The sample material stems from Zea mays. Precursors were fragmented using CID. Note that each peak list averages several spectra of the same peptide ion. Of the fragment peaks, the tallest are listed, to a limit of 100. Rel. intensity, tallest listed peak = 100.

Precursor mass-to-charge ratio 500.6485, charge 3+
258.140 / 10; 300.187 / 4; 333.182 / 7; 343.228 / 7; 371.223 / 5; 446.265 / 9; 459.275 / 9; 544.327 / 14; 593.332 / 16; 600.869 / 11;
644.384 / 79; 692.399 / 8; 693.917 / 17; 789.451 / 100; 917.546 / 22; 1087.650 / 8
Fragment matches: 333.182 = y3 +TGR; 446.265 = y4 +L; 593.332 = y5 +F; 692.399 = y6 +V; 789.451 = y7 +P; 917.546 = y8 +K; 459.275 = y8^2; 1087.650 = y10 +GI; 544.327 = y10^2; 600.869 = y11^2 +L; 644.384 = y12^2 +S; 693.917 = y13^2 +V; 300.187 = b3 +LVS; 258.140 = internal SLG; 371.223 = internal SLGI
Likeliest peptide: LVSLGIKPVFLTGR, very strong
Formula: C71H122N18O17 | Calculated monoisotopic mass: 1498.9235 Da | Intensity explained: 98% | Order not shown by the fragments: G5-I6, T12-R14